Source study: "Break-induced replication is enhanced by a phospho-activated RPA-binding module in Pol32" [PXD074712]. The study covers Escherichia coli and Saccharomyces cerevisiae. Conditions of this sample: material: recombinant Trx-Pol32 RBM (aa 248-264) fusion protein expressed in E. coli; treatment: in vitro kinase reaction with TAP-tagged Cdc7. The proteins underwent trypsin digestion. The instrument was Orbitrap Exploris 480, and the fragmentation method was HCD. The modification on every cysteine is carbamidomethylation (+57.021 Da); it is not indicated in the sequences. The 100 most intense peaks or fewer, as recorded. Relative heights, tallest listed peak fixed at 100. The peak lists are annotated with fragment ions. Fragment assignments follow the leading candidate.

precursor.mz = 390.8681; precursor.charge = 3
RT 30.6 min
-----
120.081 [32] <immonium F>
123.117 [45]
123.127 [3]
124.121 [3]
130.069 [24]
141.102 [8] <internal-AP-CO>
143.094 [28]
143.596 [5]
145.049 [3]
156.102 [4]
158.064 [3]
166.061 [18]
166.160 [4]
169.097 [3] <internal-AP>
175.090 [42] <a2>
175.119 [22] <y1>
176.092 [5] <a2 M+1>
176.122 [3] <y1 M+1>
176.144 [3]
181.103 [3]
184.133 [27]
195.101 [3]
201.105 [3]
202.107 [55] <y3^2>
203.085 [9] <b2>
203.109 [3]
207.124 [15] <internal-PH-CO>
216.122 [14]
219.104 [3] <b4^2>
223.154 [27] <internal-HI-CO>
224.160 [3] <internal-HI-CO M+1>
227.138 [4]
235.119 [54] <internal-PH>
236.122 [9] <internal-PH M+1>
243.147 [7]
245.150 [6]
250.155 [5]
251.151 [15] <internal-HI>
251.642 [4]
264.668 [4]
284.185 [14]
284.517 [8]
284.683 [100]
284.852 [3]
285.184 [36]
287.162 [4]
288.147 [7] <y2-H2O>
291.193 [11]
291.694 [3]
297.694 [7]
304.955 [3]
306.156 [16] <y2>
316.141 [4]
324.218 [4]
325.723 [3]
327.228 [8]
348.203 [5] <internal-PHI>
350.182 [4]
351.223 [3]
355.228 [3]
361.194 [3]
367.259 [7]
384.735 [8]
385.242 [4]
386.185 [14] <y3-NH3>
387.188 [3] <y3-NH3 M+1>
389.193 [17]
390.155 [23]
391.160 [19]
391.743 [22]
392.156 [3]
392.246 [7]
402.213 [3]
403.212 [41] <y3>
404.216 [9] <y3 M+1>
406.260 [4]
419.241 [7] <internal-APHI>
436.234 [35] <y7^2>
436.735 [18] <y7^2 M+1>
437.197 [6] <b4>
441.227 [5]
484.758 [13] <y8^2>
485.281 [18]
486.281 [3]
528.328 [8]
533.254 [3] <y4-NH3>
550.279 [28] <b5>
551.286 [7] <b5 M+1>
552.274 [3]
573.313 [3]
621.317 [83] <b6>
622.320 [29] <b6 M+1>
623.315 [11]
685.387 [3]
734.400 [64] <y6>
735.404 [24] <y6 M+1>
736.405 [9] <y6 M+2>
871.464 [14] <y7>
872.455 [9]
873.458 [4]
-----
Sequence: MAPHIAFPMR (prob. 0.99)
Mods: none; Formula: C53H83N15O11S2; Precursor error: -1.1 ppm; Explained intensity: 54%; Source protein: Aerobic glycerol-3-phosphate dehydrogenase (glpD, P13035); Protein positions: 77-86; Observed mass: 1169.582 Da; Order taken from the database: M1-A2